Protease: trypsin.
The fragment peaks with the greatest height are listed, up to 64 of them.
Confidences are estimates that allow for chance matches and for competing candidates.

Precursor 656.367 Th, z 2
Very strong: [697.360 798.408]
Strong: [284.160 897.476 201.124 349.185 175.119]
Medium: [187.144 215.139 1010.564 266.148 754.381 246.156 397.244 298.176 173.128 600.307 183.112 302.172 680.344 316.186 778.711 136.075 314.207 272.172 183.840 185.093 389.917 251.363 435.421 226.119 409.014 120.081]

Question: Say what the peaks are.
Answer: 173.128 = a2, 175.119 = y1, 183.112 = b2-H2O, 187.144 = internal TL-CO, 201.124 = b2, 215.139 = internal TL, 226.119 = internal PQ, 246.156 = y2, 284.160 = b3-H2O, 298.176 = internal VTP, 302.172 = b3, 314.207 = internal TLV, 316.186 = internal TTL, 349.185 = y6 2+, 397.244 = b4-H2O, 600.307 = y5, 680.344 = y6-NH3, 697.360 = y6, 798.408 = y7, 897.476 = y8, 1010.564 = y9

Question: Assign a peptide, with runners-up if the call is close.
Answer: VTTLVTPPQEAR - 99%

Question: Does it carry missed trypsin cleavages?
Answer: Missed sites: 0.

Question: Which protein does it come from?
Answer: GAIN-B domain-containing protein (PTSG_11855, F2U1L9, Salpingoeca rosetta), residues 1833 to 1844.